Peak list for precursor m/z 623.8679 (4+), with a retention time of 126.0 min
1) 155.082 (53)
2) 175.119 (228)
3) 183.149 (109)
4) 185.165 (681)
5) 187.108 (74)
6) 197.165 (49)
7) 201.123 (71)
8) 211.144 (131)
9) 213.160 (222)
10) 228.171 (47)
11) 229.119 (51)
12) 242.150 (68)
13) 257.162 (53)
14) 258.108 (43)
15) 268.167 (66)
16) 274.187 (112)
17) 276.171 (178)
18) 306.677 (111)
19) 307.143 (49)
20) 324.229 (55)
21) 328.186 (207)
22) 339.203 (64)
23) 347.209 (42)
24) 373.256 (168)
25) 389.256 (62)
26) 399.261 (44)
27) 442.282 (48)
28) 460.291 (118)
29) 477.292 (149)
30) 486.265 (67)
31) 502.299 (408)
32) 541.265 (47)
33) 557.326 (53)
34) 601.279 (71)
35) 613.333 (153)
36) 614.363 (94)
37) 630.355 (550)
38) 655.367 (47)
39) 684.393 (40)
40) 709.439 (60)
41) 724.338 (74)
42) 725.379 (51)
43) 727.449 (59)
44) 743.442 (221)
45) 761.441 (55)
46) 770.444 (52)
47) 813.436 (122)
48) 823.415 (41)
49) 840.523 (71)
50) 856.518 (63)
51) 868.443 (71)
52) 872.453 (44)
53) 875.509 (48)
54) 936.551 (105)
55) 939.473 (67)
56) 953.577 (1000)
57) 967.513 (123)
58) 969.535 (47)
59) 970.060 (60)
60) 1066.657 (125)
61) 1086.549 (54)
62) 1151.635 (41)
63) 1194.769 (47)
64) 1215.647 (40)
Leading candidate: VIDVKEEPGLAFKIPLIQEVVR
Reliability: very strong, 99%
Other contenders: none in contention
Chemical formula: C116H194N28O32
Monoisotopic mass: 2491.4414 Da
Precursor error: +0.4 ppm
Explained intensity: 82%
Cleavages seen: 15 of 21
Source protein: Protein HflC (hflC, Q5LTT2)
Protein positions: 39-60
Protein's organism: Ruegeria pomeroyi
Measured neutral mass: 2491.442 Da
Residues the ladder does not order: V1-I2, V4-E6, P8-G9, L10-A11, F12-K13
Fragment matches: [(155.082, "internal PG"), (175.119, "y1"), (183.149, "internal IP-CO"), (185.165, "a2"), (201.123, "internal ID-CO"), (211.144, "internal IP"), (213.160, "b2"), (228.171, "internal VK"), (229.119, "internal ID"), (242.150, "internal IQ"), (257.162, "y2-NH3"), (258.108, "internal QE"), (268.167, "internal PGL"), (274.187, "y2"), (276.171, "internal FK"), (306.677, "y5-H2O++"), (324.229, "internal IPL"), (328.186, "b3"), (339.203, "internal PGLA"), (347.209, "internal AFK"), (373.256, "y3"), (389.256, "internal FKI"), (460.291, "internal LAFK"), (477.292, "y8++"), (502.299, "y4"), (613.333, "y5-NH3"), (614.363, "internal PGLAFK"), (630.355, "y5"), (684.393, "b6"), (743.442, "y6"), (761.441, "b14-H2O++"), (770.444, "b14++"), (813.436, "b7"), (856.518, "y7"), (875.509, "b16++"), (936.551, "y8-NH3"), (953.577, "y8"), (967.513, "b9"), (1066.657, "y9"), (1151.635, "b11")]

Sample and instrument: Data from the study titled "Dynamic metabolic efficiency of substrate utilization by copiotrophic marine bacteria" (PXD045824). The study's record names Alteromonas macleodii and Ruegeria pomeroyi DSS-3. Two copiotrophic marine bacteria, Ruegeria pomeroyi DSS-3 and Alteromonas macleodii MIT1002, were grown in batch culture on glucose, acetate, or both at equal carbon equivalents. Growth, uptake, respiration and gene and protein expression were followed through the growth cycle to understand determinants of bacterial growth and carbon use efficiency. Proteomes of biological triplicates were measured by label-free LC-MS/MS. Recorded for this sample: strain: DSS-3; material: cells; medium: acetate. The peptides result from digestion with trypsin. MS instrument: Orbitrap Fusion.